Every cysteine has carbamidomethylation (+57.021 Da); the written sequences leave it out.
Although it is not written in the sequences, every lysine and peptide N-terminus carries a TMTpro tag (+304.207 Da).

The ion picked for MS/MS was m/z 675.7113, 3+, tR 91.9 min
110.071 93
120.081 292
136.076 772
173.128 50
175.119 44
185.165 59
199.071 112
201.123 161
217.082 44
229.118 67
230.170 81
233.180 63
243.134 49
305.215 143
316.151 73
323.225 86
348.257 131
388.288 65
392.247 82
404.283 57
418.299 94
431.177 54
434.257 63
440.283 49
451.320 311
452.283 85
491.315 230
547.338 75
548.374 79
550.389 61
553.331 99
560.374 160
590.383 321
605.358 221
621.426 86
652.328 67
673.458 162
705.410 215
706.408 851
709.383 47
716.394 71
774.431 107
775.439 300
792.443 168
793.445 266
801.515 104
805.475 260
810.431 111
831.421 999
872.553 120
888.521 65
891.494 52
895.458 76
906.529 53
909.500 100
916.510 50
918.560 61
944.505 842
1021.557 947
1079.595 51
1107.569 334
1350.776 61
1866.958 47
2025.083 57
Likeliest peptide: FTYDLYLVTN[Ammonia-loss]GK
Chance of being right: 0.30
Precursor neutral mass: 2024.112 Da
Fragment matches: F immonium = 120.081, Y immonium = 136.076, internal-VT-CO = 173.128, internal-TN[Ammonia-loss] = 199.071, internal-VT = 201.123, internal-DL = 229.118, whole tag = 305.215, y1 = 451.320, b1 = 452.283, y2-NH3 = 491.315, b2 = 553.331, y3 = 605.358, y4 = 706.408, b3 = 716.394, y5 = 805.475, b4 = 831.421, a5 = 916.510, y6 = 918.560, b5 = 944.505, b6 = 1107.569

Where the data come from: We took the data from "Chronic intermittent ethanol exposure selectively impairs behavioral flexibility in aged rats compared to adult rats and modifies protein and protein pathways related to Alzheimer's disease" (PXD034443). Sample origin: Rattus norvegicus. Recorded for this sample: material: hippocampus; time: aged (70 weeks old at start); tmt mix: ethanol gavage and water gavage rats; fraction: 16. The peptides come from proteins digested with trypsin. MS used: Q Exactive HF.